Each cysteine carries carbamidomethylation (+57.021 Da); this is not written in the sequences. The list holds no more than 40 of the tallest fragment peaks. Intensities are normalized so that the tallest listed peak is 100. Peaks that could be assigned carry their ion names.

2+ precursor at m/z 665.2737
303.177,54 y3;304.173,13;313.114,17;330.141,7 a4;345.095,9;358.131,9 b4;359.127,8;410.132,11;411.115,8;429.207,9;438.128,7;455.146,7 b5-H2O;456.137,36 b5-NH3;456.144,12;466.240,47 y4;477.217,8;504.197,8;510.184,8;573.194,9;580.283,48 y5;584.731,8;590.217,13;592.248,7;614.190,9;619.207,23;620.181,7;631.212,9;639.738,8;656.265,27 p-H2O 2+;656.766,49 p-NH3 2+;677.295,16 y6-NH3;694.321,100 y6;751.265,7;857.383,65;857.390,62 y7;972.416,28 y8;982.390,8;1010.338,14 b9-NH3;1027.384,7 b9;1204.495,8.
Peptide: GADNDYNNYGAR
Probability correct: 99%
Modifications: none
Elemental formula: C54H76N18O22
Calculated monoisotopic mass: 1328.5382 Da
Precursor error: -4.0 ppm
Share of listed intensity explained: 63%
Backbone bonds with an ion: 6 of 11
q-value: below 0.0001
Protein's organism: Caulobacter vibrioides
Measured neutral mass: 1328.533 Da

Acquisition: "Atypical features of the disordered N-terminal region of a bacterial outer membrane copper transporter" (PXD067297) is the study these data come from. Taxonomy: Caulobacter vibrioides NA1000. Sample details: strain: NA1000; medium: PYE. The protein sample was treated with trypsin for digestion. Instrument: timsTOF Pro.